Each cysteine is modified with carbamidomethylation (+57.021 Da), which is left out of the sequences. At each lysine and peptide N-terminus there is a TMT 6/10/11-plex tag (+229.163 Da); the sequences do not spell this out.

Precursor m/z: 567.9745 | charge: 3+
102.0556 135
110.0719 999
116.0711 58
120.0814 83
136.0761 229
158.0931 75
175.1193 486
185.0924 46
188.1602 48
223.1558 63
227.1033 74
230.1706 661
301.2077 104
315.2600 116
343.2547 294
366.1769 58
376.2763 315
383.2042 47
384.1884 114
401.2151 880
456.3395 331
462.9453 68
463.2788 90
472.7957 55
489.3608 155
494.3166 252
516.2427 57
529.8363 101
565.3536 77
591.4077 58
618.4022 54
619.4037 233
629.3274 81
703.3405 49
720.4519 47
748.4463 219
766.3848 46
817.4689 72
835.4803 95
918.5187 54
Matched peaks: y1 +R at 175.1193, y3 +PE at 401.2151, y4 +D at 516.2427, y5 +L at 629.3274, y6 +H at 766.3848, b1 +I at 343.2547, b2 +L at 456.3395, b3 +Y at 619.4037, b4 +E at 748.4463, b5 +S at 835.4803, y1-NH3 at 158.0931, y3-H2O at 383.2042, y3-NH3 at 384.1884, b5-H2O at 817.4689, b6-H2O at 918.5187, a1 at 315.2600, a3 at 591.4077, a4 at 720.4519, internal PE at 227.1033, internal HLD at 366.1769, imm E at 102.0556, imm H at 110.0719, imm Y at 136.0761, tag ion at 230.1706
Potential peptides:
1. ILYESTHLDPER, 0.99
PTMs: only the fixed ones
Chemical formula: C73[13C]4H121N18[15N]O24
Error: +4.7 ppm
Bonds covered: 10 of 11

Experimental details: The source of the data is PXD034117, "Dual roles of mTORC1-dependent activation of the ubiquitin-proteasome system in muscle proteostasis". The material is from Mus musculus. Sample details: material: skeletal muscle. Protease for the digest: trypsin. Tandem mass spectra were obtained on Q Exactive HF.